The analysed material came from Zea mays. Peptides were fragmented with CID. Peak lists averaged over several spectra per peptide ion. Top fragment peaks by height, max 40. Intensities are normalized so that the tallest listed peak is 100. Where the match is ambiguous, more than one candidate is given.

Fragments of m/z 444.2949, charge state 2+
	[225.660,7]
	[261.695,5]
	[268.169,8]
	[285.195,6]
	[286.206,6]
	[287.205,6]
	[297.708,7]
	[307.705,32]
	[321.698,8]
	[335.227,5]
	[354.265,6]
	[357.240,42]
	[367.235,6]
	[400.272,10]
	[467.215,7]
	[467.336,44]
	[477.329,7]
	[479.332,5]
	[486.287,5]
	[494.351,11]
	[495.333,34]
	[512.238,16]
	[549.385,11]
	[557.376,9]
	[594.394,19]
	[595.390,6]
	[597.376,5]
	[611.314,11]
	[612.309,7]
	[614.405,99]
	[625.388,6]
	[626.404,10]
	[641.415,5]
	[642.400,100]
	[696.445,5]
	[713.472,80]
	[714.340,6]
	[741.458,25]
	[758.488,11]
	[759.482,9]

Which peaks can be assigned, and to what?
b2-NH3 = 268.169 | b2 = 285.195 | b5++ = 321.698 | a4 = 467.336 | b4-H2O = 477.329 | b4 = 495.333 | a5 = 614.405 | b5 = 642.400 | a6 = 713.472 | b6 = 741.458

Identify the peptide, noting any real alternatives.
RKPLFVK, highly likely, 95%